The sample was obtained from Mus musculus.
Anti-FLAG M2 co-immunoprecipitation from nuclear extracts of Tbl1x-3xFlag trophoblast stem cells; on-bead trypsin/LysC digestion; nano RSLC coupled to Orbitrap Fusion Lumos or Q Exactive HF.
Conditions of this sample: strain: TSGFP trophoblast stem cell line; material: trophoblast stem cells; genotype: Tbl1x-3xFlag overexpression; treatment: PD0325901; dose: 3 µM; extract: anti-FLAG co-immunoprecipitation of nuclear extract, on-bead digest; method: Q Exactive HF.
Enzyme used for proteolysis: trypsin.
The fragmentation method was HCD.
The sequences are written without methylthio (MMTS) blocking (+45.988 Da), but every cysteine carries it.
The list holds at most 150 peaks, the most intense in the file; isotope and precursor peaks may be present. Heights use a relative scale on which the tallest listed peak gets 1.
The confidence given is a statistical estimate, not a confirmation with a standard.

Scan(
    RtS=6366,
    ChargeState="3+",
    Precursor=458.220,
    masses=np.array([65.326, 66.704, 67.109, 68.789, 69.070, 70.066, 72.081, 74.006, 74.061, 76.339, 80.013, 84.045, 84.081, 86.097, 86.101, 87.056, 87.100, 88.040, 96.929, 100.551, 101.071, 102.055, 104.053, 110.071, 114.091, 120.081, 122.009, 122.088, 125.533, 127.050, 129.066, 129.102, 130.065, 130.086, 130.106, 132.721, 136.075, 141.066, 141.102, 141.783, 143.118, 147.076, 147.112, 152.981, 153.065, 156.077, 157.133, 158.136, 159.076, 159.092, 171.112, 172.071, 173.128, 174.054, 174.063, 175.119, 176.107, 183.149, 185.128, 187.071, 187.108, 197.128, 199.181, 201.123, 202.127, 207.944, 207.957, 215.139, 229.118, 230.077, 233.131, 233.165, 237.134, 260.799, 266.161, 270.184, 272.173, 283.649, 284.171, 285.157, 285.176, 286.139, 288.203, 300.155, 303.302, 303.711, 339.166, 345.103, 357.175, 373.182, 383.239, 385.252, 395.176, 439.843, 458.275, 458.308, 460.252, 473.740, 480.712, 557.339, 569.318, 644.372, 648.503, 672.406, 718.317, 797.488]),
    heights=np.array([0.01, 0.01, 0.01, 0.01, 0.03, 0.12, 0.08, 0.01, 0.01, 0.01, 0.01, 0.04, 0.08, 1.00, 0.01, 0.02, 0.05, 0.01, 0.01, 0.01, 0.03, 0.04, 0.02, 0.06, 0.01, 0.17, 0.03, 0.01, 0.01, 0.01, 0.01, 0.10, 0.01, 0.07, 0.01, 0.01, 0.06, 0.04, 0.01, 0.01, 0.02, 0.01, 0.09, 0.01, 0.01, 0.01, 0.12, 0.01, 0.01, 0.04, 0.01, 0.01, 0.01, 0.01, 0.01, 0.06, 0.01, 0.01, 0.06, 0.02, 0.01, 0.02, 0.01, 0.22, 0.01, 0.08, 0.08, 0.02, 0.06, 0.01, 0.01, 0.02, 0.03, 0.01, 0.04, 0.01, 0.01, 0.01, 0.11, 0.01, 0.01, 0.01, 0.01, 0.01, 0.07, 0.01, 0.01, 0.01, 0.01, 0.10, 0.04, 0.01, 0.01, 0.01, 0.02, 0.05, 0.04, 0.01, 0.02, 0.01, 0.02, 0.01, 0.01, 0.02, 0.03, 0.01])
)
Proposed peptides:
1. IADLGNACWVHK (secure)
Calculated monoisotopic mass: 1371.6428 Da | Share of listed intensity explained: 62% | Cleavages seen: 9 of 11 | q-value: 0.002 | Precursor neutral mass: 1371.638 Da
Peaks accounted for: 147.112 (y1+), 74.061 (y1++), 284.171 (y2+), 383.239 (y3+), 569.318 (y4+), 718.317 (y5+), 395.176 (y6++), 480.712 (y8++), 185.128 (b2+), 300.155 (b3+), 129.102 (y1-H2O+), 130.086 (y1-NH3+), 266.161 (y2-H2O+), 157.133 (a2+), 143.118 (int LG-CO), 159.076 (int AD-CO), 171.112 (int LG), 172.071 (int GN), 187.071 (int AD), 201.123 (int DL-CO), 229.118 (int DL), 237.134 (int VH), 285.157 (int LGN), 286.139 (int DLG), 357.175 (int ADLG), 72.081 (imm V), 84.081 (imm K-NH3), 86.097 (imm L/I), 87.056 (imm N), 88.040 (imm D), 110.071 (imm H), 159.092 (imm W), 87.100 (imm L/I isotope), 130.106 (y1-H2O+ isotope), 158.136 (a2+ isotope), 202.127 (int DL-CO isotope), 285.176 (y2+ isotope)